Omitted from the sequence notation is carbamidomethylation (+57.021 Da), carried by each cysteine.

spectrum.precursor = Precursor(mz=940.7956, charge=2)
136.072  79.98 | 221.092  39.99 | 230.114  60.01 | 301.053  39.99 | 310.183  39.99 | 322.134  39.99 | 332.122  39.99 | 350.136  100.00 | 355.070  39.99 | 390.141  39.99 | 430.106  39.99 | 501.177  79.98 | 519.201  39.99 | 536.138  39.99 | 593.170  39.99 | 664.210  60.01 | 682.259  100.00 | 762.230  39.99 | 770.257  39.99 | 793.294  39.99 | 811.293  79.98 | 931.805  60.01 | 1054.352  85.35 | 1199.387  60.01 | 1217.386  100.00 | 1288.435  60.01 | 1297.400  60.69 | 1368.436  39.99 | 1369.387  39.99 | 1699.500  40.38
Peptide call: YGEY[Phospho]AY[Phospho]YEYEY[Phospho]K (about even) / YGEY[Phospho]AYY[Phospho]EYEY[Phospho]K (less likely) / YGEY[Phospho]AY[Phospho]YEY[Phospho]EYK (less likely) / YGEY[Phospho]AYY[Phospho]EY[Phospho]EYK (less likely)
Positional isomers that this scan does not fully resolve.
Precursor neutral mass: 1879.577 Da
Fragment annotation (first sequence):
350.136: b3
682.259: y4
1217.386: y7
501.177: y3-H2O
811.293: y5
664.210: b5
931.805: parent-H2O^2+
1199.387: y7-H2O
1288.435: y8
1699.500: y11-H2O
221.092: b2
322.134: a3
332.122: b3-H2O
390.141: y2
593.170: b4
793.294: y5-H2O

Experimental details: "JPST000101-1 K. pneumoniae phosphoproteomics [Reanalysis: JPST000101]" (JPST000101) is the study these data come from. The analysed material came from Klebsiella pneumoniae. Phosphoproteomics of bacteria using a phosphopeptide enrichment protocol designed to identify over 1000 phosphopeptides from a single bacterial sample, used to define serine/threonine phosphorylation motifs. Sample details: extract: phosphopeptide enrichment. The protease used was trypsin. Acquisition instrument: TripleTOF 5600.